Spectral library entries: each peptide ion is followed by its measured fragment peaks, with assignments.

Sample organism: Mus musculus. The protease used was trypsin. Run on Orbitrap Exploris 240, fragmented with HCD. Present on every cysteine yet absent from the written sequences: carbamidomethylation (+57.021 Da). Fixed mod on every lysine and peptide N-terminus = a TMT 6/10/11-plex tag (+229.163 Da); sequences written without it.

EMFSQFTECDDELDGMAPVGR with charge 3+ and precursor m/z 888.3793
<pre>
110.070=34.2;
115.085=7.5;
116.069=7.2;
120.079=85.1 (imm F);
133.041=15.5 (imm C(cam));
136.074=21.1;
159.089=17.4;
169.131=12.4 (PV-CO internal);
175.116=26.9 (y1);
181.058=7.0;
197.125=13.8 (PV internal);
201.120=9.8;
203.099=9.6;
215.111=12.5 (y2-NH3);
227.099=7.4;
228.098=11.1;
228.108=22.8;
230.166=37.1 (tag ion);
231.108=9.5;
232.136=18.8 (y2);
243.129=7.0 (EL internal);
245.073=9.9 (DE internal);
248.177=21.2;
272.066=10.2;
276.060=6.8 (CD internal);
359.207=15.7 (b1);
373.074=7.3;
376.270=22.1;
387.091=8.9;
391.086=22.7 (CDD internal);
411.228=20.6 (y4-NH3);
428.255=83.2 (y4);
490.246=37.3 (b2);
492.131=7.2;
499.291=42.2 (y5);
520.125=8.5 (ECDD internal);
550.760=12.3;
609.318=10.0 (a3);
618.302=15.2;
637.311=59.0 (b3);
687.348=87.4 (y7);
696.347=8.8 (a4);
706.331=16.9 (b4-H2O);
720.371=24.4;
723.355=7.6;
724.341=42.4 (b4);
741.368=18.5;
747.342=27.7;
802.374=49.2 (y8);
824.401=34.4 (a5);
834.387=25.1 (b5-H2O);
852.397=100.0 (b5);
860.425=13.9;
915.457=22.9 (y9);
971.469=18.9 (a6);
999.462=36.2 (b6);
1044.498=17.5 (y10);
1082.501=7.8 (b7-H2O);
1100.513=14.9 (b7);
1159.527=12.0 (y11);
1229.554=17.9 (b8);
1274.548=11.3 (y12);
1434.577=8.6 (y13);
1620.641=7.7
</pre>
Confidence: near certain

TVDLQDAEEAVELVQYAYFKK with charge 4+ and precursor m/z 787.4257
<pre>
120.079=29.8 (imm F);
136.074=14.5 (imm Y);
159.089=7.9;
187.068=12.2 (DA internal);
201.084=36.7 (AE internal);
201.120=11.7 (DL-CO internal);
215.136=11.4 (EL-CO internal);
228.108=36.0;
228.131=8.5 (VQ internal);
229.114=16.4 (DL internal);
230.166=40.2 (tag ion);
243.130=13.5 (EL internal);
244.089=18.6 (QD internal);
259.088=26.3 (EE internal);
292.125=10.4 (QY internal);
316.109=13.6 (DAE internal);
329.699=9.1;
330.124=19.1 (AEE internal);
331.212=8.6 (b1);
342.196=16.8 (VEL internal);
376.270=36.4 (y1);
393.726=14.1;
430.279=9.2 (b2);
451.239=56.2;
486.757=36.9;
522.329=24.4 (y4²⁺);
542.272=8.3;
545.305=98.3 (b3);
551.277=28.1;
557.846=33.6 (y5²⁺);
561.897=11.1;
575.361=13.0;
615.795=19.6;
618.438=9.8;
621.869=9.8;
639.376=56.2 (y6²⁺);
651.312=11.7;
658.388=70.7 (b4);
694.894=20.6 (y7-NH3²⁺);
703.404=53.1 (y7²⁺);
733.521=12.7 (y2);
752.937=49.3 (y8²⁺);
809.478=29.0 (y9²⁺);
855.001=22.5;
873.999=34.6 (y10²⁺);
880.586=11.6 (y3);
890.015=8.7;
890.522=35.3;
901.467=100.0 (b6);
923.534=9.5 (y11²⁺);
924.031=17.0 (y11²⁺+i);
972.504=47.3 (b7);
984.497=8.2;
1043.648=19.6 (y4);
1101.549=26.8 (b8);
1114.686=20.4 (y5);
1124.509=16.7;
1230.577=12.0 (b9);
1248.678=10.2;
1277.750=11.7 (y6);
1278.749=14.4 (y6+i);
1301.623=14.3 (b10);
1405.808=11.6 (y7);
1529.729=8.2 (b12)
</pre>
Confidence: near certain